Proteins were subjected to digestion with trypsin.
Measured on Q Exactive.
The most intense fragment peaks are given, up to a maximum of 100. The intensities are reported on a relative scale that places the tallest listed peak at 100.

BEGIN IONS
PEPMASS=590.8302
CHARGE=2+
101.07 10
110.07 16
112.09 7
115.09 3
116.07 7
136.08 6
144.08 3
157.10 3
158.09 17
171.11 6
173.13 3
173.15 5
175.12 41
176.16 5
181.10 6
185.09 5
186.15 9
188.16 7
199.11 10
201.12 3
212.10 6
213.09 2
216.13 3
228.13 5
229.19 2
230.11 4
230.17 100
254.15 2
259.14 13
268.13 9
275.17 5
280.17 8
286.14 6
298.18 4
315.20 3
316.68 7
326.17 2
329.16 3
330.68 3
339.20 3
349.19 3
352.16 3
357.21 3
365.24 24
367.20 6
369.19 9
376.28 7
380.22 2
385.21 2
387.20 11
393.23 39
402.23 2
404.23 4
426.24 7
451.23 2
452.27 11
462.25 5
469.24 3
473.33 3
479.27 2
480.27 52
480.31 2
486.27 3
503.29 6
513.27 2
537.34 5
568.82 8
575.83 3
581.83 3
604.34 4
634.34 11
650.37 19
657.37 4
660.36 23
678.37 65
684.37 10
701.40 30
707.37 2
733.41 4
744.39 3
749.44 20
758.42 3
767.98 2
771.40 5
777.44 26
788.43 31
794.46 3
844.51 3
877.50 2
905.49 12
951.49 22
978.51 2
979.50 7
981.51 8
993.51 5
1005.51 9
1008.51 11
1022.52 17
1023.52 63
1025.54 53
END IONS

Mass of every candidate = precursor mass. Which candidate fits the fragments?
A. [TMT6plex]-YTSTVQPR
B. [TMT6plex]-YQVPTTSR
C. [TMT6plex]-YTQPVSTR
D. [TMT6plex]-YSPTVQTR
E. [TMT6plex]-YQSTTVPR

D - [TMT6plex]-YSPTVQTR. Matched b and y ions stand at 3 for A, 5 for B, 5 for C, 11 for D and 5 for E.

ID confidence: confident
Fragment assignments: 101.07 -> imm(Q), 112.09 -> imm(R-NH3), 136.08 -> imm(Y), 157.10 -> internal-SP-CO, 158.09 -> y1-NH3, 171.11 -> internal-PT-CO, 173.13 -> internal-TV-CO, 175.12 -> y1, 181.10 -> internal-PT-H2O, 185.09 -> internal-SP, 199.11 -> internal-PT, 201.12 -> internal-TV, 212.10 -> internal-QT-H2O, 228.13 -> internal-VQ, 230.11 -> internal-QT, 230.17 -> intact tag, 259.14 -> y2-NH3, 268.13 -> internal-SPT-H2O, 280.17 -> internal-PTV-H2O, 286.14 -> internal-SPT, 298.18 -> internal-PTV, 365.24 -> a1, 385.21 -> internal-SPTV, 387.20 -> y3-NH3, 393.23 -> b1, 404.23 -> y3, 426.24 -> internal-PTVQ, 452.27 -> a2, 462.25 -> b2-H2O, 480.27 -> b2, 486.27 -> y4-NH3, 503.29 -> y4, 604.34 -> y5, 650.37 -> a4, 660.36 -> b4-H2O, 678.37 -> b4, 684.37 -> y6-NH3, 701.40 -> y6, 749.44 -> a5, 771.40 -> y7-NH3, 777.44 -> b5, 788.43 -> y7, 877.50 -> a6, 905.49 -> b6